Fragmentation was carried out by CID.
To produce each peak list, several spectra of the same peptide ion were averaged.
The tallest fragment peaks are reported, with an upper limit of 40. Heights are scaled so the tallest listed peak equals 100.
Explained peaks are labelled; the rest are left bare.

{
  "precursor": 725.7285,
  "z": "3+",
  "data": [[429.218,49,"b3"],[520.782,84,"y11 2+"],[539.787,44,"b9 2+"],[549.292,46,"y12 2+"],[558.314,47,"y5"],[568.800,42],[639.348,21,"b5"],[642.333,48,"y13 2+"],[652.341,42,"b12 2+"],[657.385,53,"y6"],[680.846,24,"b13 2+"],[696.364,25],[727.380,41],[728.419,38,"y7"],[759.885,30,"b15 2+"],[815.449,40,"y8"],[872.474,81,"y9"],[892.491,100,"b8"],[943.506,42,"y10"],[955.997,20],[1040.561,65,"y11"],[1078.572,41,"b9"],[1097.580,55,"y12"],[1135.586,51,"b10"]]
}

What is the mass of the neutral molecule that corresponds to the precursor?
2174.164 Da, the result of (m/z minus 1.00728) times 3.

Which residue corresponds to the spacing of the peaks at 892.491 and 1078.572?
Gap: 186.081 | Match: tryptophan (W) | Residue mass: 186.079

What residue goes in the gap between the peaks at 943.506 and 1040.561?
A residue mass of 97.053, that of proline (P), matches the observed gap of 97.055.

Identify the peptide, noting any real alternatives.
{"KHYPLGPVWGPAGSAVVSQPK": 0.99}

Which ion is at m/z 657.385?
At m/z 657.385 the ion is y6, which denotes the last 6 residues (VVSQPK), charge 1+.